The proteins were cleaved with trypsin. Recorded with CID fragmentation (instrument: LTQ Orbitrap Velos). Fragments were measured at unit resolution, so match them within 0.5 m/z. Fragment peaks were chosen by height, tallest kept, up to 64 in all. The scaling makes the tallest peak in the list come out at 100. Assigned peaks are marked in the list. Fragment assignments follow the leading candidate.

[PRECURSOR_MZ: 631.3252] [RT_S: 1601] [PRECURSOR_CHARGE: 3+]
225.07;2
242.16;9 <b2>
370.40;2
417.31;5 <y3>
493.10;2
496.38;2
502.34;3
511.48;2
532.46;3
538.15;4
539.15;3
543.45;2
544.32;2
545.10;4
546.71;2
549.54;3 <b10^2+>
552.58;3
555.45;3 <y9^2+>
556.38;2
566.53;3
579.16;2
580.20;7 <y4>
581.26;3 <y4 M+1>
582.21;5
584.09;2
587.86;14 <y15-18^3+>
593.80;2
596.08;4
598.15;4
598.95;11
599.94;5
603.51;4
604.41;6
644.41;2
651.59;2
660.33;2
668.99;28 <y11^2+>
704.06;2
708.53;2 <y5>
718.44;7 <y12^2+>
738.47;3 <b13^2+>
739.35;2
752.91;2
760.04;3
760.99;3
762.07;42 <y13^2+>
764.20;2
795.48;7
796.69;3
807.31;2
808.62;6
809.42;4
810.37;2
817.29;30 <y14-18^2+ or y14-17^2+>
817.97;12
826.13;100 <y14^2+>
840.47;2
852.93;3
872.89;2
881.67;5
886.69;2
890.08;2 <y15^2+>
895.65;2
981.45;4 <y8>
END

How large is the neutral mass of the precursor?
Neutral mass = 3 × (m/z − 1.00728) = 1890.954 Da.

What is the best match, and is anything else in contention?
#1 IQQSVLNKGESQYNQR [99%]

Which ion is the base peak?
m/z 826.13 is assigned as y14^2+, that is, the last 14 residues (QSVLNKGESQYNQR), charge 2+.

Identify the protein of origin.
Cilia and flagella associated protein 58 (CFAP58, A0A8D0IEL4), residues 633 to 648 (shared; other genes: 3).